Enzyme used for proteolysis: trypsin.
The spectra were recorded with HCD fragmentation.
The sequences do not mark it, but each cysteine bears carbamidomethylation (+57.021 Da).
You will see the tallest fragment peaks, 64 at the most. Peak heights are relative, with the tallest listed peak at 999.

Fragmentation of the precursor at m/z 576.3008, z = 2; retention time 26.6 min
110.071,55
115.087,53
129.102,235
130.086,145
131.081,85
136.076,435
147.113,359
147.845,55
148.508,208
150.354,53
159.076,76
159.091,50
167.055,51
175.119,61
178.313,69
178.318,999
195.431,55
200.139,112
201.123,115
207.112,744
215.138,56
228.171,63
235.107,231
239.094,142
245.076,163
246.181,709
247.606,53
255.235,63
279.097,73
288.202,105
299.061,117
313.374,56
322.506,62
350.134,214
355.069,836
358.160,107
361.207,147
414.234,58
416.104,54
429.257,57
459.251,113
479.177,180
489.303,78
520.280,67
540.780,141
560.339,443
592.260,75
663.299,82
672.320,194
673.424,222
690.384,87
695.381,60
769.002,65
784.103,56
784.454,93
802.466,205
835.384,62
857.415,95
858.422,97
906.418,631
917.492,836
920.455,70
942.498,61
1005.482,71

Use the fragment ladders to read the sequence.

The precursor is at m/z 576.3008, its charge is 2+, and its neutral mass is 1150.587 Da.

y ions read from the C-terminal end; the starting point is water plus a proton (19.018):
y1 147.113: +128.095 = K
y2 246.181: +99.068 = V
y3 361.207: +115.026 = D
y4 489.303: +128.096 = K
y5 560.339: +71.036 = A
y6 673.424: +113.085 = L/I
y7 802.466: +129.042 = E
y8 917.492: +115.026 = D
Mass difference, last y ion to MH+: 234.10 = maybe A + Y, or F + S, or H + P; order not shown

From a start of one proton (1.007), the b ions read from the N-terminal end:
b2 235.107: +234.100 = maybe A + Y, or F + S, or H + P; order not shown
b3 350.134: +115.027 = D
b4 479.177: +129.043 = E
b5 592.260: +113.083 = L/I
b6 663.299: +71.039 = A
b8 906.418: +243.119 = maybe D + K, or G + W, or R + S; order not shown
b9 1005.482: +99.064 = V
(MH+ - H2O) less the final b ion: 128.10 = K

Result: [234.100]DELAKDVK, incomplete where a mass is shown. Mass does not tell L from I, so L stands for either.

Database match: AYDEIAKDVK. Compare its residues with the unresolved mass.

AY weighs 234.100, for the gap of 234.100.
Its calculated mass is 1150.587 Da, and the precursor gives 1150.587.

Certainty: 99%
Peak labels: y1 at 147.113, y2 at 246.181, y3 at 361.207, y4 at 489.303, y5 at 560.339, y6 at 673.424, y7 at 802.466, y8 at 917.492, y8^2 at 459.251, y9^2 at 540.780, b2 at 235.107, b3 at 350.134, b4 at 479.177, b5 at 592.260, b6 at 663.299, b8 at 906.418, b9 at 1005.482, y1-H2O at 129.102, y1-NH3 at 130.086, y2-H2O at 228.171, y7-H2O at 784.454, a2 at 207.112, int AK at 200.139, int DE at 245.076, int YD at 279.097, int DEI at 358.160, int AKDV at 414.234, immonium Y at 136.076